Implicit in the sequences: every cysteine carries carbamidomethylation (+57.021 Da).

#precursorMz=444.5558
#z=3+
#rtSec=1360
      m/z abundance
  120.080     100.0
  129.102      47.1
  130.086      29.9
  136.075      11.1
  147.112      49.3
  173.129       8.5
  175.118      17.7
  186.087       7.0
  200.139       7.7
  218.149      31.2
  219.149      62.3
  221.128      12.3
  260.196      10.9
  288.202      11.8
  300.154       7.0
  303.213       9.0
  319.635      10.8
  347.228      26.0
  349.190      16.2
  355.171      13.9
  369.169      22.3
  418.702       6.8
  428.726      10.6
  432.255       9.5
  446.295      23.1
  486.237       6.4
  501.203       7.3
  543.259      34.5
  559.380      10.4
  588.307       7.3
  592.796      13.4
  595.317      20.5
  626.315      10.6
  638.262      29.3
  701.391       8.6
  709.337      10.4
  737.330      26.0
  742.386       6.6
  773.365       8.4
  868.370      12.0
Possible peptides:
1. FVNDDRHVMAK, 99%
Mods: none; Monoisotopic mass: 1330.6452 Da; Share of listed intensity explained: 54%; Bond coverage: 7 of 10; From protein: Interleukin enhancer-binding factor 3 (ILF3, Q12906); Position in protein: 7-17; Species: Homo sapiens; Neutral mass: 1330.646 Da; Stretches of unproven order: D5-V8
Ion assignments:
  147.112 y1
  218.149 y2
  349.190 y3
  428.726 y7^2
  486.237 y8^2
  543.259 y9^2
  592.796 y10^2
  129.102 y1-18
  130.086 y1-17
  200.139 y2-18
  219.149 a2
  501.203 int(NDDR)
  120.080 imm(F)

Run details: Taxonomy: Homo sapiens. The sample: clinical group: histologically normal; time: fetal; material: testis; extract: basic reversed-phase peptide fractionation; method: basic reversed-phase fractionation, LTQ Orbitrap Elite; fraction: 10. Fragmentation by HCD.